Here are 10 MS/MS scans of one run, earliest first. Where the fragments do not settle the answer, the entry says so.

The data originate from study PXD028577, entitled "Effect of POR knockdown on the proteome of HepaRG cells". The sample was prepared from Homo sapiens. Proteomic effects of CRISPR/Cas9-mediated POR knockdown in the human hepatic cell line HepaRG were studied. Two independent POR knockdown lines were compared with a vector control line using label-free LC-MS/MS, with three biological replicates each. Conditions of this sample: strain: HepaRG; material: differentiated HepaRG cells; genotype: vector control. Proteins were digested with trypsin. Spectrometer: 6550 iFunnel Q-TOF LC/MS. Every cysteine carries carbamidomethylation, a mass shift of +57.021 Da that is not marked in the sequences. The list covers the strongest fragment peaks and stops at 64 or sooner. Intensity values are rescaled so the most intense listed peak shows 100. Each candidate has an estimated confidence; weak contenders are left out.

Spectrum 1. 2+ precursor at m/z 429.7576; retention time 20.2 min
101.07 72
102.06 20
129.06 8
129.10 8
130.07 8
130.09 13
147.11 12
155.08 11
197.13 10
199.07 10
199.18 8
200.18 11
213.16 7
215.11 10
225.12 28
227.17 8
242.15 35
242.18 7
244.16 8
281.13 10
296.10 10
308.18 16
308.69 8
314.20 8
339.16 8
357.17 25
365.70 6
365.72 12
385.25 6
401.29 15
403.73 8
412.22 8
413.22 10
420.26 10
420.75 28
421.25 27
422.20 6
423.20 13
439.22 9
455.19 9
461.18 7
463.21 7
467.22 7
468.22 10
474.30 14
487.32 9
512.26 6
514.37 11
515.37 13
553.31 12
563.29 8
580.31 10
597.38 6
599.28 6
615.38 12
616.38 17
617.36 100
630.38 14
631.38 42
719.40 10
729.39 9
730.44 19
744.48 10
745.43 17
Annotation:
y1 +K	147.11
y5	617.36
y6 +Q	745.43
b2 +LQ	242.15
b5 +KQV	597.38
y1-H2O	129.10
y1-NH3	130.09
b2-NH3	225.12
p-H2O^2+	420.75
p-NH3^2+	421.25
Q immonium	101.07
Candidate: LQKQVDK [tentative, 45%]; or LQDLAK[Carbamyl]K [speculative, 15%]

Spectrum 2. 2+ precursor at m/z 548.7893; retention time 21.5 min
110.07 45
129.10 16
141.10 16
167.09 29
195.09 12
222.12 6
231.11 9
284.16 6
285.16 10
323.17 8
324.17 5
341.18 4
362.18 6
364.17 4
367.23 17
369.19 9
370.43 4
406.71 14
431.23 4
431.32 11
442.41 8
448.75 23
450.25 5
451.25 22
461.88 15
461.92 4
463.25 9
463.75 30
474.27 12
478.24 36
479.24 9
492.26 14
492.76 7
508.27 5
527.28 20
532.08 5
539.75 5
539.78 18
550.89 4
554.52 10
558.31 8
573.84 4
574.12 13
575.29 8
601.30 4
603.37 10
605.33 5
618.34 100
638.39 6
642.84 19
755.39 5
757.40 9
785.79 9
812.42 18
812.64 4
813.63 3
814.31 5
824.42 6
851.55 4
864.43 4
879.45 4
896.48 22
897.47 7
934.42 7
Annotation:
y4	450.25
y6 +PA	618.34
y7 +H	755.39
y8 +G	812.42
y8^2+	406.71
y9^2+ +L	463.25
b3 +[Carbamyl]-AGL	285.16
b5 +GH	479.24
b7^2+ +PA	324.17
y3-NH3	362.18
b5-H2O^2+	231.11
p-H2O^2+	539.78
H immonium	110.07
Candidate: [Carbamyl]-AGLGHPAAFGR [fair, 80%]

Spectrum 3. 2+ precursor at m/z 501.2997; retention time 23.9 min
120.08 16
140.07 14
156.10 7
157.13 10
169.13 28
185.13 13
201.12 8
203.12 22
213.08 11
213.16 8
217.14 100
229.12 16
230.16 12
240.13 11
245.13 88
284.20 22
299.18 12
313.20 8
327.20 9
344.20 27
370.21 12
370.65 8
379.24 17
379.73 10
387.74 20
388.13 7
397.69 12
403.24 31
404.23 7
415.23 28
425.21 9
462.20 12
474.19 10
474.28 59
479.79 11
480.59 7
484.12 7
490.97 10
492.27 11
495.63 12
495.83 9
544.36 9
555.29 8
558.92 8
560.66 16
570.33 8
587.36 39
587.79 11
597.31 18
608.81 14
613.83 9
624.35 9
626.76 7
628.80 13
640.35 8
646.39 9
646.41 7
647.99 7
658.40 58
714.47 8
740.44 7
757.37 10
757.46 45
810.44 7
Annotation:
y3 +K[Carbamyl]GR	403.24
y4 +A	474.28
y5 +L	587.36
y6 +A	658.40
y7 +V	757.46
y7^2+	379.24
b2 +LM	245.13
b3 +V	344.20
b4 +A	415.23
y5-NH3	570.33
y7-NH3	740.44
a2	217.14
internal-AL-CO	157.13
internal-AL	185.13
internal-VAL	284.20
Candidate: LMVALAK[Carbamyl]GR [good, 85%]

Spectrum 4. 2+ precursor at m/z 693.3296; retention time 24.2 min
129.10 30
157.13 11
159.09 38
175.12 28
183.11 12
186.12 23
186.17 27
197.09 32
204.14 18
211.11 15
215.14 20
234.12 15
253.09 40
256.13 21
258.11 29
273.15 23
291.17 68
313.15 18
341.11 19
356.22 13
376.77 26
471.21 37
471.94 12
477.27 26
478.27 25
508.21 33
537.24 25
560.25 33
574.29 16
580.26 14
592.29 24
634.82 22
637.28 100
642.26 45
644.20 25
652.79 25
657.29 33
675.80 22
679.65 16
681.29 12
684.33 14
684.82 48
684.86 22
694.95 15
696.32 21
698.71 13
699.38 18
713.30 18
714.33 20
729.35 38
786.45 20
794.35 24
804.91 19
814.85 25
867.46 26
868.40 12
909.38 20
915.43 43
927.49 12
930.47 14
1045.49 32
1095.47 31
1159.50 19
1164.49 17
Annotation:
y2 +GK	204.14
y3 +S	291.17
y5 +SV	477.27
y6 +D	592.29
y7 +H	729.35
y8 +W	915.43
b4	471.21
b5 +W	657.29
b6 +H	794.35
b7 +D	909.38
b9 +SV	1095.47
y1-H2O	129.10
y2-H2O	186.12
y3-H2O	273.15
y6-H2O	574.29
b2-NH3	211.11
b10-H2O	1164.49
p-H2O^2+	684.33
p-NH3^2+	684.82
W immonium	159.09
Candidate: INNEWHDSVSGK [firm, 98%]

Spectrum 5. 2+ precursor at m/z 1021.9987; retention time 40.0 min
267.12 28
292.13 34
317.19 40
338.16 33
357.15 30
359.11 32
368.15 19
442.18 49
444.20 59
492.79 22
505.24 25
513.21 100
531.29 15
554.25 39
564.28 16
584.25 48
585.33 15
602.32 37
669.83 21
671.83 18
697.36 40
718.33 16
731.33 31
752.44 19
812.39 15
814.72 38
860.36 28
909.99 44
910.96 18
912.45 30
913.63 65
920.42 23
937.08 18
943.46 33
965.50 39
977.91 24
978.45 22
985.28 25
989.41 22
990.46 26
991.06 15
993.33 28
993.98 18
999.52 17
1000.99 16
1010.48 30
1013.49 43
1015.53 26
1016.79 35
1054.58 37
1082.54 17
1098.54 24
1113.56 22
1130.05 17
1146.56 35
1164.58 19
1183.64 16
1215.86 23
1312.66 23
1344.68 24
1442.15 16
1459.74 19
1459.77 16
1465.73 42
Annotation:
y4	531.29
y5 +A	602.32
y9	1054.58
y10 +E	1183.64
y11 +E	1312.66
y12 +F	1459.74
y16^2+	943.46
b4	442.18
b5 +A	513.21
b6 +A	584.25
b7 +F	731.33
b8 +E	860.36
b9 +E	989.41
a3	267.12
p-NH3^2+	1013.49
Candidate: [Carbamyl]-GGHFAAFEEPELLAQDIR [tentative, 60%]

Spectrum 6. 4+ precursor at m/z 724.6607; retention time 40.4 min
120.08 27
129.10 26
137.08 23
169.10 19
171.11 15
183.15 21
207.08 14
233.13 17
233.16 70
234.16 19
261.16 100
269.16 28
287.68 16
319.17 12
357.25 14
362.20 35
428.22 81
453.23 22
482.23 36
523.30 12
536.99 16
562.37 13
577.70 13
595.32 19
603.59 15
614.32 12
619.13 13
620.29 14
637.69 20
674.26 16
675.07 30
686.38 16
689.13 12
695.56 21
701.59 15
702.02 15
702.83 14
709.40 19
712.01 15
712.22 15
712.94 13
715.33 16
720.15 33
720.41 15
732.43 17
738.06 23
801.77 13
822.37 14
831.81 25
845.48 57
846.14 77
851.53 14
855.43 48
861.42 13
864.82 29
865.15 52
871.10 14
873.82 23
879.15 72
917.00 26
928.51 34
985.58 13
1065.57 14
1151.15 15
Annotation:
y3 +GSR	319.17
y4 +Y	482.23
y5 +I	595.32
y7 +PY	855.43
y7^2+	428.22
y9 +PI	1065.57
y15^2+	917.00
y21^3+	845.48
y22^3+ +T	879.15
b2 +IF	261.16
b3 +T	362.20
b19^2+	1151.15
b12-NH3^2+	709.40
a2	233.16
p-H2O^4+	720.15
p-NH3^4+	720.41
internal-PK[Carbamyl]	269.16
F immonium	120.08
Candidate: IFTPLLHQIELEKPK[Carbamyl]PIPYIYGSR [speculative, 25%]; or IFTPLLHQIELEK[Carbamyl]PKPIPYIYGSR [speculative, 10%]

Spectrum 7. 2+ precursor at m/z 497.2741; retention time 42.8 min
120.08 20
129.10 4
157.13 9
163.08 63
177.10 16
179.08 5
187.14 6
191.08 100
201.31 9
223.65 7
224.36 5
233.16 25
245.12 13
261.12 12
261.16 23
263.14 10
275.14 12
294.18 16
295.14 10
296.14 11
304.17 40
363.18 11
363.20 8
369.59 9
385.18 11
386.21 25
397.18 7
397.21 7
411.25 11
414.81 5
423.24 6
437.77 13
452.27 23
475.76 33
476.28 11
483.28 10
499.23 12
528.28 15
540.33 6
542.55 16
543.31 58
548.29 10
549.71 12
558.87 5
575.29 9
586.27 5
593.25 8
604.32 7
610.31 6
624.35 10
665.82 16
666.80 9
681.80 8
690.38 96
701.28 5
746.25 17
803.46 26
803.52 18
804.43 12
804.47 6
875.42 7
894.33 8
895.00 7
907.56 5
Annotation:
y5	543.31
y6 +F	690.38
y7 +L	803.46
b1 +[Carbamyl]-F	191.08
b2 +L	304.17
b4 +FP	548.29
a1	163.08
a3	423.24
internal-LF-CO	233.16
internal-LF	261.16
internal-PEGI	397.21
F immonium	120.08
Candidate: [Carbamyl]-FLFPEGIK [good, 90%]

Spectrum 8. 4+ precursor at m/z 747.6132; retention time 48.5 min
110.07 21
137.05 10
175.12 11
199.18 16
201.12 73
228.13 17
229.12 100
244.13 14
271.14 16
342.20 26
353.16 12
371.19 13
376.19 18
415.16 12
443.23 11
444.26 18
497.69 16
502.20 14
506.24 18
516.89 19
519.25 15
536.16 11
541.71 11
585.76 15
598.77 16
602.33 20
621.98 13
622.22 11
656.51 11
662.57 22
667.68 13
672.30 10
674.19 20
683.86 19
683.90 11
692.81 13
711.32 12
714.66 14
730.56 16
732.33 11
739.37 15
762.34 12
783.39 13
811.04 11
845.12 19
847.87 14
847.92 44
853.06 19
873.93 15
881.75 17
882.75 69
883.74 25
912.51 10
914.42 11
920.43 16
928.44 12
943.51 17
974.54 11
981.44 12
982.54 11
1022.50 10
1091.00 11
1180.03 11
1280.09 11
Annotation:
y1 +R	175.12
y6	602.33
y9 +IID	943.51
y14^2+	683.86
y16^2+ +AQ	783.39
y26^3+	882.75
y27^3+ +L	920.43
b2 +DL	229.12
b3 +L	342.20
y5-H2O^2+	244.13
y15-NH3^2+	739.37
y18-H2O^2+	914.42
a2	201.12
internal-AQA	271.14
internal-GTGH	353.16
H immonium	110.07
Candidate: DLLPSDM[Oxidation]AVALLEAQAGTGHIIDPATSAR with a calcium ion in place of two protons (+37.947 Da); the site is not settled [tentative, 40%]

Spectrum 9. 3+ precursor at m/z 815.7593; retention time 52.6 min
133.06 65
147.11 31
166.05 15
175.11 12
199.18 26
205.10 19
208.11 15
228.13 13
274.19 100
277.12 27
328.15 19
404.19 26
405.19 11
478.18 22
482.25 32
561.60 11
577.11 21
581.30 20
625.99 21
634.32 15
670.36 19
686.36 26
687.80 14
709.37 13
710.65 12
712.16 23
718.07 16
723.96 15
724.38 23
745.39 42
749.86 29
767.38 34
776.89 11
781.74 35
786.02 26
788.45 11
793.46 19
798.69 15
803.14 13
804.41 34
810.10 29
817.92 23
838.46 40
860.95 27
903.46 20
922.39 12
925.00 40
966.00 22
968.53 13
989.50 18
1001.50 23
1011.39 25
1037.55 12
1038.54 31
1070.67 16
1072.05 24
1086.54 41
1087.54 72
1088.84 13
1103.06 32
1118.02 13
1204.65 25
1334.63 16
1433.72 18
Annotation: no assignments
Candidate: not identified

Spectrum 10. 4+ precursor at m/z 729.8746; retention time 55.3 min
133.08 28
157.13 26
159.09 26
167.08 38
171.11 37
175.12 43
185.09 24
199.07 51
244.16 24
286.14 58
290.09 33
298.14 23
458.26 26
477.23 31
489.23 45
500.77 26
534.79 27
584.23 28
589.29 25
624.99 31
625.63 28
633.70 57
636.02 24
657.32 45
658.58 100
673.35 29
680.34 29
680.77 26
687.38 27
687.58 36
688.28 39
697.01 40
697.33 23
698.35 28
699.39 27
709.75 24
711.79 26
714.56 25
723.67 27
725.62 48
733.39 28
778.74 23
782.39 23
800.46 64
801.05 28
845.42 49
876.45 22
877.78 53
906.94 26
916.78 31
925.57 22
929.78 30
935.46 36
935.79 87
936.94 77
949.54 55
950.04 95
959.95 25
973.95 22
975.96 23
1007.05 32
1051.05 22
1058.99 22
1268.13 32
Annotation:
y1 +R	175.12
y6	687.38
y7 +L	800.46
y20^3+	778.74
y22^3+ +AE	845.42
y23^3+ +P	877.78
y23^4+	658.58
b2 +LG	171.11
b3 +D	286.14
b17^2+	936.94
b19^2+ +PF	1058.99
p-NH3^4+	725.62
internal-PAE	298.14
Candidate: LGDPAEYAHLVQAIIENPFLNGEVIR plus a potassium ion in place of a proton (+37.956 Da), site not determined [tentative, 40%]